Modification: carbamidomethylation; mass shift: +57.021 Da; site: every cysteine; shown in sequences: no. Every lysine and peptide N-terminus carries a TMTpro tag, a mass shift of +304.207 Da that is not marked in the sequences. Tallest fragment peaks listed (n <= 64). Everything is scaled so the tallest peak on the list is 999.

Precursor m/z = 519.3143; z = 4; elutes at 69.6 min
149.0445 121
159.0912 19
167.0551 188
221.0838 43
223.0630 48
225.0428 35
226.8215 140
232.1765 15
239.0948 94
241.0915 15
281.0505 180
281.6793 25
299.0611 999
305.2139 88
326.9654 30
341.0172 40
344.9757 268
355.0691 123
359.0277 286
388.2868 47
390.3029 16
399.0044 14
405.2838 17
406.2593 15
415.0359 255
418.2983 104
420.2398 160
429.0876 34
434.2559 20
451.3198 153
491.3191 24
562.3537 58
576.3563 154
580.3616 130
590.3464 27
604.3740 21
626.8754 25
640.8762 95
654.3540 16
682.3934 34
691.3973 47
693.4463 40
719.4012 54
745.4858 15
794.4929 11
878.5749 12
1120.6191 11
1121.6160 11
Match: LWDKETLEK
Chance of being right: 0.99
Mods: only the fixed ones | Chemical formula: C77[13C]21H159N15[15N]6O26 | Monoisotopic mass: 2073.2292 Da | Matched intensity: 24% | Bonds covered: 8 of 8 | Precursor neutral mass: 2073.228 Da | Order not shown by the fragments: none
Ion assignments:
149.0445 121 unassigned
159.0912 19 Imm-W
167.0551 188 unassigned
221.0838 43 unassigned
223.0630 48 unassigned
225.0428 35 unassigned
226.8215 140 unassigned
232.1765 15 unassigned
239.0948 94 unassigned
241.0915 15 unassigned
281.0505 180 unassigned
281.6793 25 y2-H2O++
299.0611 999 unassigned
305.2139 88 cleaved tag
326.9654 30 unassigned
341.0172 40 unassigned
344.9757 268 unassigned
355.0691 123 unassigned
359.0277 286 unassigned
388.2868 47 unassigned
390.3029 16 a1
399.0044 14 unassigned
405.2838 17 unassigned
406.2593 15 unassigned
415.0359 255 unassigned
418.2983 104 b1
420.2398 160 unassigned
429.0876 34 unassigned
434.2559 20 unassigned
451.3198 153 y1
491.3191 24 unassigned
562.3537 58 y2-H2O
576.3563 154 b4++
580.3616 130 y2
590.3464 27 unassigned
604.3740 21 b2
626.8754 25 unassigned
640.8762 95 b5++
654.3540 16 unassigned
682.3934 34 b6-H2O++
691.3973 47 b6++
693.4463 40 y3
719.4012 54 b3
745.4858 15 unassigned
794.4929 11 y4
878.5749 12 unassigned
1120.6191 11 unassigned
1121.6160 11 unassigned

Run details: Digestion of the proteins employed trypsin. Which instrument? Orbitrap Fusion Lumos.